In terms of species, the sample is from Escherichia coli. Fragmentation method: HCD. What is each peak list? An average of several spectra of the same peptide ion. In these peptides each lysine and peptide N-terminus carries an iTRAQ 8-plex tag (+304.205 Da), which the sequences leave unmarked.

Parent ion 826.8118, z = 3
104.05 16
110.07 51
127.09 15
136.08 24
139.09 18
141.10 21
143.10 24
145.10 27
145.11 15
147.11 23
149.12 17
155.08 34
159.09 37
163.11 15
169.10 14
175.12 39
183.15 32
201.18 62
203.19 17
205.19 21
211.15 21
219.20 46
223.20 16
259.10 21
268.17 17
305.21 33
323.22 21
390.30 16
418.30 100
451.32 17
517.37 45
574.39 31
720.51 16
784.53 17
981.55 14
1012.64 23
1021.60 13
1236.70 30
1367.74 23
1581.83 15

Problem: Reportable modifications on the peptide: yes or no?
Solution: No, none.

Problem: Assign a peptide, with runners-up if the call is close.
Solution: LVGPLIDVMGSAGEDLKR
Reliability: almost certain, 99%

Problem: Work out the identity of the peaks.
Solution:
418.30 b1
517.37 b2
175.12 y1
305.21 intact tag
574.39 b3
1236.70 y9
1012.64 b7
1367.74 y10
784.53 b5
268.17 GPL internal
104.05 M immonium
390.30 a1
720.51 y3
1581.83 y12
981.55 y16++
1021.60 y6

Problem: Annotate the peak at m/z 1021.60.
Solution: Peak at m/z 1021.60, assigned y6: the last 6 residues (GEDLKR), charge 1+.

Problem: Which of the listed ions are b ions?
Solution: b1, b2, b3, b5 and b7.